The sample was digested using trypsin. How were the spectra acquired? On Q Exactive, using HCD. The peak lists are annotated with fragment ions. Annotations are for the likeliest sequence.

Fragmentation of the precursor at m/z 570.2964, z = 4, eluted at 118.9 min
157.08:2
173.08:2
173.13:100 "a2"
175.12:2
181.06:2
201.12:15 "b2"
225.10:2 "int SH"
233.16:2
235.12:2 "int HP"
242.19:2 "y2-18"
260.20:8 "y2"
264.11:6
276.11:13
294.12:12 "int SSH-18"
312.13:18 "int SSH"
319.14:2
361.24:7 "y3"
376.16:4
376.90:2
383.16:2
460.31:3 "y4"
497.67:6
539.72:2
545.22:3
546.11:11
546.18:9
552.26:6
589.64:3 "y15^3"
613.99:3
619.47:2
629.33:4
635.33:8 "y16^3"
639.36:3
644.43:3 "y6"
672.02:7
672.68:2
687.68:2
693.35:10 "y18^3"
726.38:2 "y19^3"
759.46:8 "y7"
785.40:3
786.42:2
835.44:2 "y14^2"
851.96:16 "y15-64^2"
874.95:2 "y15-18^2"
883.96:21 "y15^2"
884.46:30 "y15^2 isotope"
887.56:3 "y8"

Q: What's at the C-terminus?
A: Lysine, written K.

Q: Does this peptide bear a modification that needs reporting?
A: Yes, it carries oxidation on M11.

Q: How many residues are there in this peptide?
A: Peptide length = 20 residues.

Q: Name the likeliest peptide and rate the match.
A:
1. TVSSHPTYEEM(ox)IKDAIVTLK [0.99]

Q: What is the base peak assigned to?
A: m/z 173.13 represents a2, namely the first 2 residues (TV), charge 1+, minus CO.

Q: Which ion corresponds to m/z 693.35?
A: Peak at m/z 693.35, assigned y18^3: the last 18 residues (SSHPTYEEMIKDAIVTLK), charge 3+.

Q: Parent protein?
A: Histone H1.1 (At1g06760, P26568), residues 58 to 77 (other genes whose proteins hold it: 2).